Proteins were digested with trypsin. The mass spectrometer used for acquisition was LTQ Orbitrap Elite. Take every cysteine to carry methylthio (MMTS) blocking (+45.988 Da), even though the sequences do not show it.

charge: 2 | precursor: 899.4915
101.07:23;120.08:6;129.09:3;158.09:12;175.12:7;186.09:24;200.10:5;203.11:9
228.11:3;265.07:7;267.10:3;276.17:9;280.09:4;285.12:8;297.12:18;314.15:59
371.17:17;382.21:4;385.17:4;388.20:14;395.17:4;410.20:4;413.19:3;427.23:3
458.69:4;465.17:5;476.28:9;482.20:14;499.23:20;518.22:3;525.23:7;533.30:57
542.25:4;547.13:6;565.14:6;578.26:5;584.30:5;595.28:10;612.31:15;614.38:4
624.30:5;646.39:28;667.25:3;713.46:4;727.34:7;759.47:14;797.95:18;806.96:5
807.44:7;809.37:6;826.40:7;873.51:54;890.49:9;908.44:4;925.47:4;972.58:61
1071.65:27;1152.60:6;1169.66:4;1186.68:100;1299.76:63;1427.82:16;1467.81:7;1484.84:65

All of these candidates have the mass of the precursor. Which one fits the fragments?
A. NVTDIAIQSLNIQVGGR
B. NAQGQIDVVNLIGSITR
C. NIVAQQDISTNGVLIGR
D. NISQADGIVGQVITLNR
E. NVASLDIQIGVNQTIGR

NAQGQIDVVNLIGSITR, candidate B. Matches (b and y ions) = 1 for A, 23 for B, 1 for C, 1 for D and 1 for E.

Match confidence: very high, 99%
Fragment assignments: 175.12 y1 | 276.17 y2 | 476.28 y4 | 533.30 y5 | 646.39 y6 | 759.47 y7 | 873.51 y8 | 972.58 y9 | 1071.65 y10 | 1186.68 y11 | 1299.76 y12 | 1427.82 y13 | 1484.84 y14 | 806.96 y15²⁺ | 186.09 b2 | 314.15 b3 | 371.17 b4 | 499.23 b5 | 612.31 b6 | 727.34 b7 | 826.40 b8 | 925.47 b9 | 1152.60 b11 | 1169.66 y11-NH3 | 1467.81 y14-NH3 | 797.95 y15-H2O²⁺ | 297.12 b3-NH3 | 482.20 b5-NH3 | 595.28 b6-NH3 | 809.37 b8-NH3 | 908.44 b9-NH3 | 158.09 a2 | 890.49 p-H2O²⁺ | 200.10 internal AQ | 427.23 internal QGQI | 101.07 imm Q